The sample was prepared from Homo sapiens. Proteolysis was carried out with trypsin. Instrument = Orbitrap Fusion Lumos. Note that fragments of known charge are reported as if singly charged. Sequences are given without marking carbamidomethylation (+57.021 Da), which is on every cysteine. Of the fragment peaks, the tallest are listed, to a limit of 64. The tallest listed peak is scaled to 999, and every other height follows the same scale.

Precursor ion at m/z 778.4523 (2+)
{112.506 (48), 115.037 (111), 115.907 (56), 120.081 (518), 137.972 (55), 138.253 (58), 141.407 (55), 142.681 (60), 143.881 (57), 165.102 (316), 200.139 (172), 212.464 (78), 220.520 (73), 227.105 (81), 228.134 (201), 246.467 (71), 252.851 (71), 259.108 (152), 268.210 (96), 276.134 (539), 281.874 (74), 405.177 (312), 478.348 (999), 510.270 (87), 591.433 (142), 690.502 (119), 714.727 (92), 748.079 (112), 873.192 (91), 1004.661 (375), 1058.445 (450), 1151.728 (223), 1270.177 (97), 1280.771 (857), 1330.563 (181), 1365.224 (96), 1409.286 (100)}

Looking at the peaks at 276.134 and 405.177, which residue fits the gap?
Gap 129.043: glutamate (E), residue mass 129.043.

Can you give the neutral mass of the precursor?
1554.890 Da. Working: subtract the proton mass 1.00728 from the m/z, then multiply by 2.

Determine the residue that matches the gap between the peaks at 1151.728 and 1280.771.
Peak-to-peak difference 129.043; matches glutamate (E), residue mass 129.043.

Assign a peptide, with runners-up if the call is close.
#1 FQEFSNIVIPLIK[Label:13C(6)15N(2)], probability 99%

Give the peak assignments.
120.081 [immonium F], 200.139 [NI-CO internal], 228.134 [NI internal], 259.108 [b2-NH3], 268.210 [y2], 276.134 [b2], 405.177 [b3], 478.348 [y4], 591.433 [y5], 690.502 [y6], 1004.661 [y9], 1151.728 [y10], 1280.771 [y11]